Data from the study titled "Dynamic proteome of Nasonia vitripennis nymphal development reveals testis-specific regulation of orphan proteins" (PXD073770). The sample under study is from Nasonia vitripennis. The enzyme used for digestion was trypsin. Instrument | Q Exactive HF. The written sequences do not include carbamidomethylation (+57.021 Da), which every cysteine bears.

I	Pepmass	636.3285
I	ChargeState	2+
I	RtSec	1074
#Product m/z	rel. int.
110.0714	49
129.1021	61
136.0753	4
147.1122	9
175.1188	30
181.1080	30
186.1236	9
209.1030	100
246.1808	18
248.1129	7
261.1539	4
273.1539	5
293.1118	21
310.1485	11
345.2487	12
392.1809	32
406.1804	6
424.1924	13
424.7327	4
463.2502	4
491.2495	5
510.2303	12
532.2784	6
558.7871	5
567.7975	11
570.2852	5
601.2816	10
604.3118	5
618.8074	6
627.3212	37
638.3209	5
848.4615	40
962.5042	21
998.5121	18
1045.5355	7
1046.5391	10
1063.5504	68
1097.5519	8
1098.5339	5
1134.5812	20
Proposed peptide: HATNPLKGYDR
Confidence in the match: high
Chemical formula: C55H86N18O17
Monoisotopic mass: 1270.6418 Da
From protein: Protein disulfide-isomerase (A0A7M7G183)
Residues: 476-486
Order not fixed by the main ion series: P5-L6, G8-D10
Annotated peaks: imm. H = 110.0714 | imm. Y = 136.0753 | y1 = 175.1188 | a2 = 181.1080 | internal-KG = 186.1236 | b2 = 209.1030 | b3 = 310.1485 | b4-H2O = 406.1804 | b4 = 424.1924 | y7^2 = 424.7327 | y4 = 510.2303 | y9^2 = 532.2784 | y10-H2O^2 = 558.7871 | y10^2 = 567.7975 | precursor-H2O^2 = 627.3212 | y5 = 638.3209 | y7 = 848.4615 | y8 = 962.5042 | y9-H2O = 1045.5355 | y9 = 1063.5504 | y10 = 1134.5812